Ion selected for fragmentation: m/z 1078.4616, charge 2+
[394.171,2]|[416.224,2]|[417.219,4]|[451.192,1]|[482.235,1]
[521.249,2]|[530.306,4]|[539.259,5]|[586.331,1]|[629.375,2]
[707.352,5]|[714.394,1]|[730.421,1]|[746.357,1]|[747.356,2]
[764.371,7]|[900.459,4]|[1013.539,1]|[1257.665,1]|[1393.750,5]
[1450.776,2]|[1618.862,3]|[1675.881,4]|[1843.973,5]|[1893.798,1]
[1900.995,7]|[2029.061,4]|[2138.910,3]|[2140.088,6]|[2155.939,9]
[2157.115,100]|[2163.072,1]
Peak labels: y3 +QNR at 417.219, y4 +I at 530.306, y5 +V at 629.375, y6 +T at 730.421, y16 at 1893.798
ID: VYC(cam)DM(ox)N(-nh3)TENGGWTVIQNR (20%); or VYC(cam)DM(ox)NTEN(-nh3)GGWTVIQNR (15%)
Same sequence; the site is what is uncertain.
Observed mass: 2154.909 Da

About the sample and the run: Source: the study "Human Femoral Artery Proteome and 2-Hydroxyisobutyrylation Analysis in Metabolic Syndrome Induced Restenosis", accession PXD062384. Taxon: Homo sapiens. Tissue ground in liquid nitrogen, lysed in Triton X-100 buffer with protease inhibitors, acetone precipitated, trypsin digested, reduced and alkylated, desalted on Strata X SPE; Khib peptide enrichment for the modification analysis; timsTOF Pro LC-MS/MS. Proteolysis: trypsin. The peptides were measured on timsTOF Pro. Fragment peaks have been charge-reduced to 1+ wherever their charge could be determined.